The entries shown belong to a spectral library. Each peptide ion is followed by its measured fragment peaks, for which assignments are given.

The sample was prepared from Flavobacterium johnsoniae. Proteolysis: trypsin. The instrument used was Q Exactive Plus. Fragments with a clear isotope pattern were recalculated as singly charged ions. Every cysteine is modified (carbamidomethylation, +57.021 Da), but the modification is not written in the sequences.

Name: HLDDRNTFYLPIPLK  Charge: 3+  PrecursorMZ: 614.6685
129.10 <8.5> y1-H2O
130.09 <13.5> y1-NH3
136.08 <8.5> immonium Y
138.07 <6.0>
143.12 <8.3>
147.11 <22.0> y1
183.15 <19.3> LP-CO internal
211.14 <11.1> LP internal
239.11 <6.5>
241.09 <8.6>
251.15 <6.9> b2
260.20 <10.8> y2
262.46 <9.5>
301.06 <6.3>
355.07 <9.5>
357.06 <67.5>
357.25 <68.2> y3
486.24 <8.9>
500.24 <19.2> b8^2
574.30 <7.1>
586.53 <7.6>
762.41 <7.4>
1162.51 <8.2>
1162.53 <78.2> b9
1275.60 <15.7>
1275.61 <100.0> b10
1372.66 <35.0> b11
1841.99 <44.5> p
Assignment confidence: 0.99

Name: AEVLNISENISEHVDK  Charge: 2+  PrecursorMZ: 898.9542
129.10 <10.1> y1-H2O
147.11 <5.1> y1
173.09 <8.7> a2
201.09 <39.3> b2
211.11 <6.5>
213.16 <6.3> VL internal
215.14 <7.7>
228.13 <11.7> LN internal
236.77 <5.2>
243.14 <8.9>
300.15 <51.1> b3
317.22 <9.5>
327.20 <7.6> VLN internal
351.70 <5.2>
498.27 <15.2> y4
510.26 <13.5> b5-NH3
529.46 <9.0>
603.55 <6.7>
640.36 <15.1> b6
654.35 <13.3>
714.35 <19.0> y6
771.24 <24.6>
960.86 <7.1>
1157.55 <100.0> y10
1270.62 <27.8> y11
1384.67 <48.3> y12
1497.73 <9.6> y13
Assignment confidence: 0.99